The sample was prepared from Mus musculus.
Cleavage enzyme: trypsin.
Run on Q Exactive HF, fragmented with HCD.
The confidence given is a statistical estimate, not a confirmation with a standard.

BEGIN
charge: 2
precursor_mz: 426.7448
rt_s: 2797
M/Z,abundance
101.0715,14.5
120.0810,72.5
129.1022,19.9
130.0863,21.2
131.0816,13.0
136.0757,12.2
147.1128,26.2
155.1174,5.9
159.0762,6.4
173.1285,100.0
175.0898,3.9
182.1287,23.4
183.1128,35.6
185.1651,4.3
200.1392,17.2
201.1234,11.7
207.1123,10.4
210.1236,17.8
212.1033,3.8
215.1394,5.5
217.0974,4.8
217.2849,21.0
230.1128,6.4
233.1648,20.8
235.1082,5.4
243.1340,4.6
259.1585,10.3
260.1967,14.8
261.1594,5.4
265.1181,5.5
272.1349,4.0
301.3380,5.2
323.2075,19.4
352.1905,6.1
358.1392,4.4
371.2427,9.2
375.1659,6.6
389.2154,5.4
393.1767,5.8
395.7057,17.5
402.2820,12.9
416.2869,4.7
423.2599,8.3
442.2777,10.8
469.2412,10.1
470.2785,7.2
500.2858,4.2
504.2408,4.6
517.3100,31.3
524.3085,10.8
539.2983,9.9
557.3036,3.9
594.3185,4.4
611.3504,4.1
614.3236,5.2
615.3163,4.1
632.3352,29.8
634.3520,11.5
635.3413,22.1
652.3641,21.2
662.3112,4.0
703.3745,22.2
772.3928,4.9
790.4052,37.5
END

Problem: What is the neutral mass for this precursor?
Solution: The neutral mass is 851.475 Da, from (m/z − 1.00728) × 2.

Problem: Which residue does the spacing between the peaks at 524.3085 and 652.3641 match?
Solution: The separation is 128.0556, consistent with glutamine (Q) at residue mass 128.0586.

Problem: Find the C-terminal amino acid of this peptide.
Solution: The residue is lysine (K).

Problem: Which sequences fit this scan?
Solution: SLQTYLK
Probability: 99%
Alternatives: nothing close

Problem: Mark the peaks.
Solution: {"101.0715": "Q immonium", "129.1022": "y1-H2O", "130.0863": "y1-NH3", "136.0757": "Y immonium", "147.1128": "y1", "173.1285": "a2", "183.1128": "b2-H2O", "201.1234": "b2", "260.1967": "y2", "375.1659": "QTY-H2O internal", "393.1767": "QTY internal", "423.2599": "y3", "524.3085": "y4", "634.3520": "y5-H2O", "635.3413": "y5-NH3", "652.3641": "y5"}

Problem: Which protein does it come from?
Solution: CLIP-associating protein 2 (Clasp2, Q8BRT1), residues 309 to 315.

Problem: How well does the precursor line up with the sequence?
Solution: The deviation from the calculated m/z of 426.7449 is -0.3 ppm.